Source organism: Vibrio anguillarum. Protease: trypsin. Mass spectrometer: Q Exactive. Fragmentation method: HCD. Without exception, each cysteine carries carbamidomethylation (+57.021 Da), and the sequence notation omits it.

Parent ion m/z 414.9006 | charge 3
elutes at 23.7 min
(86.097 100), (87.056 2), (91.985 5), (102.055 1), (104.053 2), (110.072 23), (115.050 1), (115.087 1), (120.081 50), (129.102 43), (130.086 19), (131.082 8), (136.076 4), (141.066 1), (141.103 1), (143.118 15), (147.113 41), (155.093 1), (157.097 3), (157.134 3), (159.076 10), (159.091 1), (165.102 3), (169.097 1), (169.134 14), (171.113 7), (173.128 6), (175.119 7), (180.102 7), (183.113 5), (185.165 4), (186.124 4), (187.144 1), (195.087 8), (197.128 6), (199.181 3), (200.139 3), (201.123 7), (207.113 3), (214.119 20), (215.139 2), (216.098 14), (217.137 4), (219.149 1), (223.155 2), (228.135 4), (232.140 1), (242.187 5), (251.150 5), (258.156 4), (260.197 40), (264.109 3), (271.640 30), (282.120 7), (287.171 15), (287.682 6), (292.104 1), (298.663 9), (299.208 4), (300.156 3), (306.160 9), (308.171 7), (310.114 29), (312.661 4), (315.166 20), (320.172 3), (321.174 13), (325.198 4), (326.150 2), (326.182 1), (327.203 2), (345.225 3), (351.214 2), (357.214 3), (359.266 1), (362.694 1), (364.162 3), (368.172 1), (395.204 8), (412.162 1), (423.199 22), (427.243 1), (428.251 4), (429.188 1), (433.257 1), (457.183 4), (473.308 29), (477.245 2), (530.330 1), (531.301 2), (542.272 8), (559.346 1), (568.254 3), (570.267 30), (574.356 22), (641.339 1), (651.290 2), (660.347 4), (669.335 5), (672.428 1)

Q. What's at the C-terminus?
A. Lysine, symbol K.

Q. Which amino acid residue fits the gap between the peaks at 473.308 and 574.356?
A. The match is threonine (T): gap 101.048, residue mass 101.048.

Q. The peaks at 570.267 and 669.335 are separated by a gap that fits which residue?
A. They sit 99.068 apart, and that matches valine (V) (residue mass 99.068).

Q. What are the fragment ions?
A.
ion	m/z
y1+ +K	147.11
y2+ +I	260.20
y3+ +V	359.27
y5+ +GG	473.31
y6+ +T	574.36
y6++	287.68
b3+ +N[+0.9840]GH	310.11
b4+ +L	423.20
b5+ +F	570.27
b6+ +V	669.34
y1-H2O+	129.10
y1-NH3+	130.09
y2-H2O+	242.19
b3-H2O+	292.10
a3+	282.12
a4+	395.20
a5+	542.27
a6+	641.34
GG-CO internal	87.06
GG internal	115.05
TG-CO internal	131.08
TG-H2O internal	141.07
GV internal	157.10
TG internal	159.08
VT-CO internal	173.13
VT-H2O internal	183.11
GH internal	195.09
VT internal	201.12
GGV internal	214.12
TGG internal	216.10
HL-CO internal	223.16
HL internal	251.15
GHL internal	308.17
VTGG internal	315.17
GGVI internal	327.20
L/I immonium	86.10
H immonium	110.07
F immonium	120.08

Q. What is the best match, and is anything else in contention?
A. N[+0.9840]GHLFVTGGVIK (confidence 98%)

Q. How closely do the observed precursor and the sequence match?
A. Against the calculated m/z of 414.8996, the error is +2.5 ppm.